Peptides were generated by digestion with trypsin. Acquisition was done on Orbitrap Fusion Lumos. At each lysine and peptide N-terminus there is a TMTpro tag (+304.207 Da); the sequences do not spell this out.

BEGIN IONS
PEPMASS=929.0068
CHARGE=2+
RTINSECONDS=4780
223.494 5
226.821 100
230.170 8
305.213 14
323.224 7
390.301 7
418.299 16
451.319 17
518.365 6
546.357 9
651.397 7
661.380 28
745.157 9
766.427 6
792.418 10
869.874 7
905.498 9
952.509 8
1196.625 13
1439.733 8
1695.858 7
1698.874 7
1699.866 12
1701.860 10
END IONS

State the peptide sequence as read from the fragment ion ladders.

With a charge of 2+, the precursor at m/z 929.0068 amounts to 1855.999 Da as a neutral molecule.

y series read C-terminus first; origin at water plus a proton (19.018):
y1 451.319: +432.301 = K(+304.21)
y3 651.397: +200.078 = a gap, perhaps A + E, or C + P
y4 766.427: +115.030 = D
y5 952.509: +186.082 = W
y7 1196.625: +244.116 = a gap, perhaps F + P, or L/I + M
From the final y ion to the whole peptide (MH+): 660.38 = a gap (residues unknown)

Take a proton (1.007) as the start and read the b series from the N-terminus:
b1 418.299: +417.292 = L/I with the terminal +304.21
b ion 546.357: +128.058 = a gap, perhaps Q, or A + G
b ion 661.380: +115.023 = perhaps D
b ion 792.418: +131.038 = M
b ion 905.498: +113.080 = L/I

The steps fix L<gap 128.058><gap 115.023>MLWD<gap 200.078>K, where a mass stands for residues that they leave open. Each L may be isoleucine.

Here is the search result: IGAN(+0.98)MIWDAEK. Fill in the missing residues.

128.058 Da is GA, whose residues add up to 128.059.
115.023 Da is N(+0.98), whose residues add up to 115.027.
200.078 Da is AE, whose residues add up to 200.080.
The whole peptide comes to 1856.000 Da, against 1855.999 measured.

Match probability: 99%
Marked peaks:
ion	m/z
whole tag	305.213
a1	390.301
b1	418.299
y1	451.319
a3	518.365
b3	546.357
y3	651.397
b4	661.380
y4	766.427
b5	792.418
b6	905.498
y5	952.509
y7	1196.625
y10	1439.733